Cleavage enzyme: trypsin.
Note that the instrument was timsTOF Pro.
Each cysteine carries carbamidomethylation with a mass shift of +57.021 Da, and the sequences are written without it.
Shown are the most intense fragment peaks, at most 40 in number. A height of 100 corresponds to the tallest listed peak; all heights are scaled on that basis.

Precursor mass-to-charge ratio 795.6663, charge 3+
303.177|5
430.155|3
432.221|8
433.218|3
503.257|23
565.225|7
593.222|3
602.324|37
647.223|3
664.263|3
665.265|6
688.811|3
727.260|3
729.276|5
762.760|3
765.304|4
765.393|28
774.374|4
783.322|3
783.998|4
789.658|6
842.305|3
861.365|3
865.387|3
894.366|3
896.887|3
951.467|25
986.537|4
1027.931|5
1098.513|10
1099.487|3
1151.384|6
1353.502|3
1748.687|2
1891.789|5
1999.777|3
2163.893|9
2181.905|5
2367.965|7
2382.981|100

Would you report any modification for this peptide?
Yes, it bears oxidation on M12.

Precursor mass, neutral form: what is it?
A neutral mass of 2383.977 Da follows from (m/z − 1.00728) × 3.

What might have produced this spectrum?
AENDYATEDFMM[+15.9949]WYVAEQR
Conf.: highly likely
Lower-ranked matches: AENDYATEDFM[+15.9949]MWYVAEQR [less likely]
These differ only in where the modification sits.

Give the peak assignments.
303.18: y2 | 430.16: b4 | 432.22: y3 | 503.26: y4 | 565.23: a5 | 593.22: b5 | 602.32: y5 | 647.22: b6-NH3 | 664.26: b6 | 688.81: y10++ | 765.30: b7 | 765.39: y6 | 789.66: precursor-H2O+++ | 861.37: y13++ | 896.89: y14++ | 951.47: y7 | 1098.51: y8